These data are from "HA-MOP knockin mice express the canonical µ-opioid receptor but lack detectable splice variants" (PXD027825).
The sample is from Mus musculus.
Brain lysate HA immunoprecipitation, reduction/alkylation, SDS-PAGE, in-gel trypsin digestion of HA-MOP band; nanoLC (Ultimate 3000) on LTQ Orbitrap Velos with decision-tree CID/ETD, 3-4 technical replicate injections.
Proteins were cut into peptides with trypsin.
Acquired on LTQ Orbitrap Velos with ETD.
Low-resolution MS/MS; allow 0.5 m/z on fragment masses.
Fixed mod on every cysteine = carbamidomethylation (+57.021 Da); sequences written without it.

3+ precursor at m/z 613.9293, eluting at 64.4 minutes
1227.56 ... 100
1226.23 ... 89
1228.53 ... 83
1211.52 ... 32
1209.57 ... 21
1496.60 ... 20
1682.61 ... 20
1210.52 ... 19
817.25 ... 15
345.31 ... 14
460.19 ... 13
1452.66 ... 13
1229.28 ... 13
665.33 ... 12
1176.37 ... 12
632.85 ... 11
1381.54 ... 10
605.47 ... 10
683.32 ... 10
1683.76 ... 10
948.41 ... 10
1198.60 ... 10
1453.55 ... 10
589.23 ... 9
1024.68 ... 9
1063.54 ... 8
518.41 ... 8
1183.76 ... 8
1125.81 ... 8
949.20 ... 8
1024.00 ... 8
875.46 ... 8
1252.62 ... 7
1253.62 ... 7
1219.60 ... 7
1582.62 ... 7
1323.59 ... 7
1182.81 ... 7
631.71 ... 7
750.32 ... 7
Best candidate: KNEEM(ox)EVMEVEDEGR
Reliability: high
PTMs: oxidation on M5 | Precursor mass error: -0.1 ppm | Explained intensity: 26% | Precursor neutral mass: 1838.766 Da
Peak annotations: 345.31 z3, 460.19 z4, 518.41 c4, 589.23 z5, 665.33 c5, 817.25 z7, 948.41 z8, 1024.68 c8, 1176.37 z10, 1252.62 c10, 1323.59 z11, 1381.54 c11, 1452.66 z12, 1496.60 c12, 1682.61 c14